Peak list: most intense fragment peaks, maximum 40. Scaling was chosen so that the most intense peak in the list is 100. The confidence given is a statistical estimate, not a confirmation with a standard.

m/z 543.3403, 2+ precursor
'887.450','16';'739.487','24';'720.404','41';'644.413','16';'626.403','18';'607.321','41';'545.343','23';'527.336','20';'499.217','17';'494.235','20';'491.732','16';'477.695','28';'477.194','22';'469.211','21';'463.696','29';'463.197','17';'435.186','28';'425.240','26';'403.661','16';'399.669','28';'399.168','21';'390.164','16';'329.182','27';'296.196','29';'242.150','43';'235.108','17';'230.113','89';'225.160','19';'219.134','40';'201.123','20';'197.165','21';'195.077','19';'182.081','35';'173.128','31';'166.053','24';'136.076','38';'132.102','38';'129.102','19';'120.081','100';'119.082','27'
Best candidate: TQVLVKWLV
Reliability: 0.85
Other contenders: KEALVWKVL (confidence 0.10)
Formula: C53H88N12O12 | Theoretical neutral mass: 1084.6645 Da | Bonds covered: 4 of 8 | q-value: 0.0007 | Species: Homo sapiens | Precursor neutral mass: 1084.666 Da | Residues whose order the peaks leave open: T1-Q2, K6-V9
Peaks accounted for under the best match: 230.113 b2, 329.182 b3, 425.240 b4-NH3, 527.336 y4-H2O, 545.343 y4, 644.413 y5

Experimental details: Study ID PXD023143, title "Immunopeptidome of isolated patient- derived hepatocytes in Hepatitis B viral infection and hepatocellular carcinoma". Species of origin: Homo sapiens. Conditions of this sample: extract: HLA-I bound peptides (immunoprecipitation). No enzymatic digestion preceded the measurement of these peptides. Instrument and fragmentation method: Orbitrap Fusion Lumos, HCD.